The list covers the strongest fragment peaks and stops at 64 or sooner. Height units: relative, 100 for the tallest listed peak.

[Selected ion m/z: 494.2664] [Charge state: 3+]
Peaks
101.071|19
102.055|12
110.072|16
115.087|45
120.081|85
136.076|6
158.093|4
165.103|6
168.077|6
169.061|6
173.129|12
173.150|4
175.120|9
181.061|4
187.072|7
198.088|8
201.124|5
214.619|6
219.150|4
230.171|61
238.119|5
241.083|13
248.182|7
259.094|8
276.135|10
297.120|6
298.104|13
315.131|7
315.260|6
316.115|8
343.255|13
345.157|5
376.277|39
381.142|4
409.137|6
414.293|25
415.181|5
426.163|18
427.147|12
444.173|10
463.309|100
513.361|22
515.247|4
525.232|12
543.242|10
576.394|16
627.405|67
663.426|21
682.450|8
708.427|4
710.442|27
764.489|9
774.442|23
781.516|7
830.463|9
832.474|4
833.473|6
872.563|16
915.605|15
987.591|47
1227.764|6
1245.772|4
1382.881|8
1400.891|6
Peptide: QGEEVFQSLSK[+229.1629]
ID confidence: confident, 99%
Lower-ranked matches: none close
Mods: a TMT 6/10/11-plex tag on K11
Calculated mass: 1479.7772 Da
Mass error: +0.1 ppm
Bond coverage: 7 of 10
Organism: Homo sapiens
Ions assigned:
ion	m/z
y(2)	463.309
F immonium	120.081
cleaved tag	230.171
y(1)	376.277
y(4)	663.426
a(1)	101.071
b(4)-H2O	426.163
y(3)	576.394
b(3)-NH3	298.104
internal EE-H2O	241.083
internal SL-CO	173.129
b(4)-NH3	427.147
b(5)-H2O	525.232
E immonium	102.055
b(4)	444.173
internal FQ	276.135
b(5)	543.242
internal EE	259.094
internal GEE	316.115
internal GE	187.072
b(3)	315.131
b(2)-NH3	169.061
b(3)-H2O	297.120
b(2)-H2O	168.077
internal SL	201.124
internal GEEV	415.181
a(2)	158.093
a(5)	515.247

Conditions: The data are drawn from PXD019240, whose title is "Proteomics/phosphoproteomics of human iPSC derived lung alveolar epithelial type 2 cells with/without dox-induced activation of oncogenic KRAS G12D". Sample organism: Homo sapiens. Proteins were proteolysed with trypsin. For these measurements the instrument was Q Exactive HF-X. Multiply charged fragments may be listed at their singly charged m/z, since the data were charge-deconvoluted.